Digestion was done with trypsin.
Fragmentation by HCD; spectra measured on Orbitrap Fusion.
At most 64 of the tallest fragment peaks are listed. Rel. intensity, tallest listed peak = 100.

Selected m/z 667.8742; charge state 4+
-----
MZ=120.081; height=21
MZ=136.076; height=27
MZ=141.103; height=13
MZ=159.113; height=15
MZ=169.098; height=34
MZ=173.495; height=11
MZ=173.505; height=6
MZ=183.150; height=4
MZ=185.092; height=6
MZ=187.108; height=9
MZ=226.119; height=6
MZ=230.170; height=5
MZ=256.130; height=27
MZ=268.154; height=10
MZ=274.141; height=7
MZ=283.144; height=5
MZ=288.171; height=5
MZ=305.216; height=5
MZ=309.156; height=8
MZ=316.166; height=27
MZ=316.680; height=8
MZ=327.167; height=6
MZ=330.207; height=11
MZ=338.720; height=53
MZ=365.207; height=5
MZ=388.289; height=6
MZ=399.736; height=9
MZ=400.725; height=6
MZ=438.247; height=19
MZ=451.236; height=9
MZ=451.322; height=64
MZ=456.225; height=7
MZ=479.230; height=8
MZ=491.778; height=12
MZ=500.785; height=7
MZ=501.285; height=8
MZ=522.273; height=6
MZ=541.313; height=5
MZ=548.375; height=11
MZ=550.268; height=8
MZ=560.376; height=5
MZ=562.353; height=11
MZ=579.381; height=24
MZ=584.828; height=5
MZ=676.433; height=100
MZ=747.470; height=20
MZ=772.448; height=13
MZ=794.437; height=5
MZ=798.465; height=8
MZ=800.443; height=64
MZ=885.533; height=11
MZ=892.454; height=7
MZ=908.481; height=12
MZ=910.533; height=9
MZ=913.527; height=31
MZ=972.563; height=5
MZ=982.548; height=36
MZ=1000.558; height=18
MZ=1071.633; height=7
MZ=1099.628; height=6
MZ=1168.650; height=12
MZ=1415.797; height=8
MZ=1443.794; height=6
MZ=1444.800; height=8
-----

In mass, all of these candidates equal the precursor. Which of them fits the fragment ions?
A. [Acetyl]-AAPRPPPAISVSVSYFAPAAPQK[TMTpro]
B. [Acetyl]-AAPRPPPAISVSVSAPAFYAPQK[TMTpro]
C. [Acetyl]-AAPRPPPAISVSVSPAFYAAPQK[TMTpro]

Chosen: B ([Acetyl]-AAPRPPPAISVSVSAPAFYAPQK[TMTpro]). Matches (b and y ions) = 16 for A, 18 for B and 16 for C.

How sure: near certain, 99%
Ions assigned: F immonium 120.081; Y immonium 136.076; int AP-CO 141.103; int SV-CO 159.113; int AP 169.098; b2 185.092; int SV 187.108; int PQ 226.119; int SAP 256.130; b5(2+) 268.154; int SVS 274.141; intact tag 305.216; int PAF 316.166; b6(2+) 316.680; int SAPA 327.167; y3-NH3(2+) 330.207; y3(2+) 338.720; b7(2+) 365.207; b8(2+) 400.725; b4 438.247; y1 451.322; int PAFY 479.230; b10-H2O(2+) 491.778; b10(2+) 500.785; b10(2+)+i 501.285; b11-H2O(2+) 541.313; int PAFYA 550.268; y2-NH3 562.353; y2 579.381; b12-H2O(2+) 584.828; y3 676.433; y4 747.470; a8 772.448; b8 800.443; a9 885.533; y5 910.533; b9 913.527; a10 972.563; b10-H2O 982.548; b10 1000.558; a11 1071.633; b11 1099.628; b12-H2O 1168.650; a15 1415.797; b15 1443.794; b15+i 1444.800